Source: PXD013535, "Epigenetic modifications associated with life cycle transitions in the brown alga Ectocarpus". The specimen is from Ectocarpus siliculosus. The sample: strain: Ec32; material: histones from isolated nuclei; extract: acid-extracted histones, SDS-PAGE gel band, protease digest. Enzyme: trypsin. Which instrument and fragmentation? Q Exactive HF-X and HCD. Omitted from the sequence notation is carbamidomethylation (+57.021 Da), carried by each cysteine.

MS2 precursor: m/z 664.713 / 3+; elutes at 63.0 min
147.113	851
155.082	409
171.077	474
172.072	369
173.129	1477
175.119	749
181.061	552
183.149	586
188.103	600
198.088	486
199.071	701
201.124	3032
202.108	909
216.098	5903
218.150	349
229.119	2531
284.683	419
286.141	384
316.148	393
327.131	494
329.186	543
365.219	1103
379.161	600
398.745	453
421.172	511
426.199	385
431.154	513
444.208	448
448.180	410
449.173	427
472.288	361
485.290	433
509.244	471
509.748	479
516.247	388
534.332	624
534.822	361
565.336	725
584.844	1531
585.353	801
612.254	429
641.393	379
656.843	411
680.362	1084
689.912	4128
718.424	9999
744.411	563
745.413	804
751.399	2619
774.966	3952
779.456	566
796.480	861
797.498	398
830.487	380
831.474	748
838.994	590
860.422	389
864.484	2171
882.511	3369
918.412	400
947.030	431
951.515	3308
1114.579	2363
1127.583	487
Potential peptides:
  VESQLGPITGTIPLTRPGR	99%
PTMs: none
Chemical formula: C87H150N26O27
Matched intensity: 47%
Cleavages seen: 10 of 18
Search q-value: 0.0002
From protein: GOLD domain-containing protein (Esi_0141_0018, D8LF42)
Protein positions: 105-123
Residues the ladder does not order: P7-I8, T9-I12, P13-T15, R16-G18
Matched peaks:
718.424  y14^2
689.912  y13^2
774.966  y15^2
882.511  y17^2
201.124  a2
229.119  b2
584.844  y11^2
796.480  y7
175.119  y1
838.994  y16^2
779.456  y7-NH3
398.745  y7^2
444.208  b4
485.290  y4
947.030  y18^2
155.082  int(GP)
316.148  b3
426.199  b4-H2O
830.487  y16-NH3^2
Probable second peptide in the scan: TNYSLADTVFAK (2+), giving y1 147.113, b2 216.098, y2 218.150, y3 365.219, b3 379.161, y5 565.336, y6 680.362, y7 751.399, y8 864.484, y9 951.515, y10 1114.579